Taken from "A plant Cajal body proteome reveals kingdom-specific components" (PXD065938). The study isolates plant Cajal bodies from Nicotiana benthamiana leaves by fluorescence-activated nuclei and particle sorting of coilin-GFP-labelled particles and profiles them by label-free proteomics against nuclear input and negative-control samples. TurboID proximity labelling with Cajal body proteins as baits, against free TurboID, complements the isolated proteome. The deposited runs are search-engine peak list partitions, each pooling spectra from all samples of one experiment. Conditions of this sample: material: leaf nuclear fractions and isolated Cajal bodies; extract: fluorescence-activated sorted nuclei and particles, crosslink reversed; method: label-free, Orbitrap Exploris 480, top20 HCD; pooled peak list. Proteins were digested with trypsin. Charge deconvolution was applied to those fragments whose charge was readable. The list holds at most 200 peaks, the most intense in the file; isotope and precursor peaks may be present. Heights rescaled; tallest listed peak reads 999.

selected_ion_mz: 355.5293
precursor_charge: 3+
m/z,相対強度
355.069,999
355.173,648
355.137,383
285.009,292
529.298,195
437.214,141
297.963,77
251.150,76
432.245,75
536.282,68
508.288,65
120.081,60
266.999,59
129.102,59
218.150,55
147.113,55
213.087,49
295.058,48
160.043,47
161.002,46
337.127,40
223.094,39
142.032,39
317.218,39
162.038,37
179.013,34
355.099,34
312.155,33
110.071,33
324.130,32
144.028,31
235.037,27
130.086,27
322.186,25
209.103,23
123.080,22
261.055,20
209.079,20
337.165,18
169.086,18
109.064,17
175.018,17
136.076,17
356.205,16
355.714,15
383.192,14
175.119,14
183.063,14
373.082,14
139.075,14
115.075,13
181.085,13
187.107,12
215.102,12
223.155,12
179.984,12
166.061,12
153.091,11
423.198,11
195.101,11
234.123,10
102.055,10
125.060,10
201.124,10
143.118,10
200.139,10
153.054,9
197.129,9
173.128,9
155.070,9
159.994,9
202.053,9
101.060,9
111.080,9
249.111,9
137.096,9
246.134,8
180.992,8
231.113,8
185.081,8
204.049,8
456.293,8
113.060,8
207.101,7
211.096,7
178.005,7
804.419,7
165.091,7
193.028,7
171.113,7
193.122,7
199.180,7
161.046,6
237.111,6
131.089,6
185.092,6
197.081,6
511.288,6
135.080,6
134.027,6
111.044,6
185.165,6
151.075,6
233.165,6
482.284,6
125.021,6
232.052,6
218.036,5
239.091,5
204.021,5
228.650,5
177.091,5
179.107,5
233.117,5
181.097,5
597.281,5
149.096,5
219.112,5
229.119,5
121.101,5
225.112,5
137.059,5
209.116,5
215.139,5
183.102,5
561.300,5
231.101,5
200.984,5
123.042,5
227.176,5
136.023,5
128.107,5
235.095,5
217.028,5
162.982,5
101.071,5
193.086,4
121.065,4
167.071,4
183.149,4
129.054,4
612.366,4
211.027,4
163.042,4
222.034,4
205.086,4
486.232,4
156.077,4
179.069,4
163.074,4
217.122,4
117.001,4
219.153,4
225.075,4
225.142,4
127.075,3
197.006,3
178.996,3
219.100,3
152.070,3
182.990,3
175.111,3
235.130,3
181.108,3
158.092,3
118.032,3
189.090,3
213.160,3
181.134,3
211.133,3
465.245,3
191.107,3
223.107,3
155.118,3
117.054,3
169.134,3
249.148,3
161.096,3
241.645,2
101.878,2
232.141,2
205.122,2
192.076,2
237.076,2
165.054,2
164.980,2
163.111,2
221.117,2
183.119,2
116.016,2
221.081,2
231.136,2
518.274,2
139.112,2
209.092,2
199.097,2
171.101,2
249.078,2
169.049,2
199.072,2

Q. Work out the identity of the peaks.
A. 147.113: y1, 218.150: y2, 317.218: y3, 432.245: y4, 529.298: y5, 251.150: b2, 322.186: b3, 437.214: b4, 219.112: b4^2, 536.282: b5, 129.102: y1-18, 130.086: y1-17, 200.139: y2-18, 201.124: y2-17, 511.288: y5-18, 518.274: b5-18, 223.155: a2, 508.288: a5, 312.155: internal DVP, 324.130: internal HAD, 383.192: internal ADVP, 423.198: internal HADV, 110.071: imm(H), 131.089: y1-17 M+1, 219.153: y2 M+1

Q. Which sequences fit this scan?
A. LHADVPDVAK
Match confidence: high, 99%

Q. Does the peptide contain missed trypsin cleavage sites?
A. No missed sites.

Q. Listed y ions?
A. y1, y2, y3, y4 and y5.

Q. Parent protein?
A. H/ACA ribonucleoprotein complex subunit 4 (LOC104235961, A0A1U7XNN1, Nicotiana sylvestris), residues 161 to 170; it is shared, with other genes numbering 2.

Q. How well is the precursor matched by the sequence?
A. -0.1 ppm, based on a calculated m/z of 355.5293.